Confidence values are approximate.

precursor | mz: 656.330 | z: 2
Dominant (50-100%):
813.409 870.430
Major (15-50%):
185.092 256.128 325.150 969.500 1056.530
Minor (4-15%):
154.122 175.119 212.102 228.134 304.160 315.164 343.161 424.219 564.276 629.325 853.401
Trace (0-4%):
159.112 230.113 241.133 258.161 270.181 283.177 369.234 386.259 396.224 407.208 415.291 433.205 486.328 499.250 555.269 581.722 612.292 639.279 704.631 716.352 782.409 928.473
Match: (+42.01)-AAASVGPSPVEER
Posterior probability: 99%
PTMs: acetylation on the N-terminus
Theoretical neutral mass: 1310.6466 Da
Intensity explained: 88%
Backbone bonds with an ion: 10 of 12
Source protein: threonine--tRNA ligase (CHLRE_06g273300v5, A0A2K3DNH7)
Protein's organism: Chlamydomonas reinhardtii
Measured neutral mass: 1310.645 Da
Peak labels: y_1 = 175.119; b_2 = 185.092; internal-AAS-18 = 212.102; a_3 = 228.134; internal-AAS = 230.113; b_3 = 256.128; y_2 = 304.160; a_4 = 315.164; b_4-18 = 325.150; b_4 = 343.161; y_7^2+ = 407.208; b_5-18 = 424.219; y_3 = 433.205; b_6 = 499.250; y_5-17 = 612.292; y_5 = 629.325; y_6 = 716.352; y_7 = 813.409; y_8-17 = 853.401; y_8 = 870.430; y_9 = 969.500; y_10 = 1056.530

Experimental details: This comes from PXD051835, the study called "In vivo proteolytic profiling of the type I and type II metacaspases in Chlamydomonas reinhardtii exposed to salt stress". Sampled organism(s): Chlamydomonas reinhardtii. Digestion was done with trypsin. Instrument = Q Exactive HF.